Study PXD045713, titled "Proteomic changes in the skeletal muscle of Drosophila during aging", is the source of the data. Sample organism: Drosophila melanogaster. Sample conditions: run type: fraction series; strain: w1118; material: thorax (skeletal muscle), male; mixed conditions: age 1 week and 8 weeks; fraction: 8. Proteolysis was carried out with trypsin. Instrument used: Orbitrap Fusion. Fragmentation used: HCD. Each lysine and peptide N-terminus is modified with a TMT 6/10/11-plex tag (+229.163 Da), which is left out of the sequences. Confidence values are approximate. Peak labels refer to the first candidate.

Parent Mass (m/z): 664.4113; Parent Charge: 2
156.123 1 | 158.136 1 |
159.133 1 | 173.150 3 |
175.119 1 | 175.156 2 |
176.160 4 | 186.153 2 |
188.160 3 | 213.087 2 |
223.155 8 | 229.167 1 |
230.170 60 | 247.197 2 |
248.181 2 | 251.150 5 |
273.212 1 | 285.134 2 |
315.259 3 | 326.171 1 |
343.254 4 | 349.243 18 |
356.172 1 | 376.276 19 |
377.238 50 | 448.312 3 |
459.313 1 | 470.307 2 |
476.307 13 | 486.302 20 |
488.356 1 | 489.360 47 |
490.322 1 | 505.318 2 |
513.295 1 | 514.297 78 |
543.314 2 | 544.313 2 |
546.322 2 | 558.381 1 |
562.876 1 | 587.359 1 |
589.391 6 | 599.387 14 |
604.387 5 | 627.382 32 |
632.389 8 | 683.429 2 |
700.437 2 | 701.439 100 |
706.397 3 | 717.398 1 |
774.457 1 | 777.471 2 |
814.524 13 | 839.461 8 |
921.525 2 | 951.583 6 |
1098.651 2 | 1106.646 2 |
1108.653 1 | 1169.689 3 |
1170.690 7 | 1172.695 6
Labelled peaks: {"internal-PD": 213.087, "internal-HI-CO": 223.155, "cleaved tag": 230.170, "internal-HI": 251.150, "internal-IPD": 326.171, "a1+": 349.243, "y1+": 376.276, "b1+": 377.238, "a2+": 486.302, "y2+": 489.360, "b2+": 514.297, "y3-NH3+": 587.359, "a3+": 599.387, "y3+": 604.387, "b3+": 627.382, "y4-H2O+": 683.429, "y4+": 701.439, "y5+": 814.524, "b5+": 839.461, "y6+": 951.583}
Peptide call: FHIPDLK
Match probability: 99%
Cleavages seen: 6 of 6
Source protein: V-type proton ATPase subunit C (Vha44, Q9V7N5)
Precursor neutral mass: 1326.808 Da